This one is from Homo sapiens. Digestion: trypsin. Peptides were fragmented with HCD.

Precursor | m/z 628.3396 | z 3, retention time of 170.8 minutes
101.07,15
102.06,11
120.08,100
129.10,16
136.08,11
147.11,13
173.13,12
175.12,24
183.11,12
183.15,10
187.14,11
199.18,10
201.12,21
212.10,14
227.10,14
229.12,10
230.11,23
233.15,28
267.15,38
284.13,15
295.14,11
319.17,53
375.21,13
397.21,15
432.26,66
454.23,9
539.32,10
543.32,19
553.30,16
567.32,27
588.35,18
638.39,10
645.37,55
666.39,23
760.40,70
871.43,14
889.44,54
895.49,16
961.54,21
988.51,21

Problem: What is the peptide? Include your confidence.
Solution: IGPEGLVTQVEN[Deamidated]GGVLGSR
Certainty: very high, 99%

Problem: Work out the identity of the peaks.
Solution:
Imm-Q	101.07
Imm-E	102.06
VT-CO internal	173.13
y1	175.12
VT-H2O internal	183.11
VT internal	201.12
TQ-H2O internal	212.10
PE internal	227.10
VE internal	229.12
TQ internal	230.11
GPE internal	284.13
y3	319.17
b4	397.21
y4	432.26
b5	454.23
a6	539.32
b6	567.32
y6	588.35
y7	645.37
b7	666.39
y8	760.40
y9-H2O	871.43
y9	889.44
b9	895.49
y10	988.51

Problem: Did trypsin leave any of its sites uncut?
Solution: None were missed.

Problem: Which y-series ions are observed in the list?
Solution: y1, y3, y4, y6, y7, y8, y9 and y10.

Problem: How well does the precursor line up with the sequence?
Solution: Referenced to the computed m/z of 628.3338, the error is +9.2 ppm.

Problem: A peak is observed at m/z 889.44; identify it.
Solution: The peak at m/z 889.44 is the ion y9, which here means the last 9 residues (ENGGVLGSR), charge 1+.